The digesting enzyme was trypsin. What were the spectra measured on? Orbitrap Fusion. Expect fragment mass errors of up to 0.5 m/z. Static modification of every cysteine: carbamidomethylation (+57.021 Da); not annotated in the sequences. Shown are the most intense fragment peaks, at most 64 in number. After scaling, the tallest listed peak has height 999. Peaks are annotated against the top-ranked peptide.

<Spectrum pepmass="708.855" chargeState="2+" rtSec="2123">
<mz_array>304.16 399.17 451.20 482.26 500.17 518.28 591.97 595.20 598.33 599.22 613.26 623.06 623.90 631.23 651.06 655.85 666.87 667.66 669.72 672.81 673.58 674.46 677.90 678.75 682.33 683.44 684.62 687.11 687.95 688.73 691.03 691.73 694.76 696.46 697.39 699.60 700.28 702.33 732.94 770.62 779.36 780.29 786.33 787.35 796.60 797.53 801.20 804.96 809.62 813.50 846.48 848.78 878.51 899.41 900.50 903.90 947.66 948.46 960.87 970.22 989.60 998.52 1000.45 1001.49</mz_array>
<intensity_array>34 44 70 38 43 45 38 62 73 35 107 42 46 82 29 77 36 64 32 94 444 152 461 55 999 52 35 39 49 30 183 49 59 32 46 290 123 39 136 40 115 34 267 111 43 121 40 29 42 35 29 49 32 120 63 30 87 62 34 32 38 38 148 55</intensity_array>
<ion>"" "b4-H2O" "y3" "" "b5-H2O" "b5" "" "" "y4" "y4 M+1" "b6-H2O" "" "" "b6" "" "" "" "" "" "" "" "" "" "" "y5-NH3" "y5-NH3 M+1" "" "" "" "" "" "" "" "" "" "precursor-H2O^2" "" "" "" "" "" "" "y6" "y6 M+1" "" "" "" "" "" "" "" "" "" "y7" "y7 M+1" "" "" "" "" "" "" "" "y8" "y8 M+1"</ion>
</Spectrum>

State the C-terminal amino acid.
Arginine (R).

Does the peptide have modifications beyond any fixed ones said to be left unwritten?
Negative.

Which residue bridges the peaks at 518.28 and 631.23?
A gap of 112.95 fits leucine or isoleucine (L/I), residue mass 113.08.

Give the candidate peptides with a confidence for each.
TDSLTLSTFFER - 99%

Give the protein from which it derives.
Sodium/proline symporter (putP, A0AAC9QW42), residues 105 to 116 (shared; other genes: 1).

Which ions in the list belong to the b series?
b5 and b6.